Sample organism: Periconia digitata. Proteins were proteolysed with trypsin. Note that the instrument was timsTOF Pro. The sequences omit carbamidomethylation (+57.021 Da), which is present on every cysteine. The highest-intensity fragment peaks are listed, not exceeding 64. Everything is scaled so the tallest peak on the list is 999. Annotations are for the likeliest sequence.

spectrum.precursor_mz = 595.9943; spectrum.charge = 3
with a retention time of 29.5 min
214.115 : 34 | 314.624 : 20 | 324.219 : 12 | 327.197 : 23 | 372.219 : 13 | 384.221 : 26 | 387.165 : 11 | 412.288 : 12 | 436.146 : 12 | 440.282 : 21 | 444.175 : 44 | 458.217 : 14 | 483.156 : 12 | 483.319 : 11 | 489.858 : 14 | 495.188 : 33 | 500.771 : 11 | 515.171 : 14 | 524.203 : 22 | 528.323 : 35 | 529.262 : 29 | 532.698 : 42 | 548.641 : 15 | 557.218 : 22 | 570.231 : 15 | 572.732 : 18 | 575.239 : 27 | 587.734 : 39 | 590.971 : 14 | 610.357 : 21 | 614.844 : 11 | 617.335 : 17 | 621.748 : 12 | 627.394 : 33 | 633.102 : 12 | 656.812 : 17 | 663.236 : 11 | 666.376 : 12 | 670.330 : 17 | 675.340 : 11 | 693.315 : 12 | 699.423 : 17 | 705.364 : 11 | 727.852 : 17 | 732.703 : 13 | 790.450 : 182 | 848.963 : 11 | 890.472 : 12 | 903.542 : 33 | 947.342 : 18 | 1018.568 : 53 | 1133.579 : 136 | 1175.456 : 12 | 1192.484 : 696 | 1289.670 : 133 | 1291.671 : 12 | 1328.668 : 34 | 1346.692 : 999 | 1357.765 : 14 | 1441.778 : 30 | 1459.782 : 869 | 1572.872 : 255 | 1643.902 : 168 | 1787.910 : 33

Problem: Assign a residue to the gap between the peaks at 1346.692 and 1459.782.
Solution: Spacing 113.090 -> leucine or isoleucine (L/I), residue mass 113.084.

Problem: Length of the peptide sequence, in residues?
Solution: It has 18 residues.

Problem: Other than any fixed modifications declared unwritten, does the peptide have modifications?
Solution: No reportable modification.

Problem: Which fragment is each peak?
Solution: y4 372.22 | y5 528.32 | y6 627.39 | y7 790.45 | y8 903.54 | y9 1018.57 | y10 1133.58 | y12 1289.67 | y13 1346.69 | y14 1459.78 | y15 1572.87 | y16 1643.90 | y16^3+ 548.64 | b3 214.12 | b4 327.20 | b5 440.28 | y6-NH3 610.36 | y9-H2O^2+ 500.77 | y13-H2O 1328.67 | y14-H2O 1441.78 | y17-H2O^2+ 848.96 | a5 412.29

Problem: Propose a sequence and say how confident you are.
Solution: AAAILGGVDDIYVRPGAK
How sure: 0.99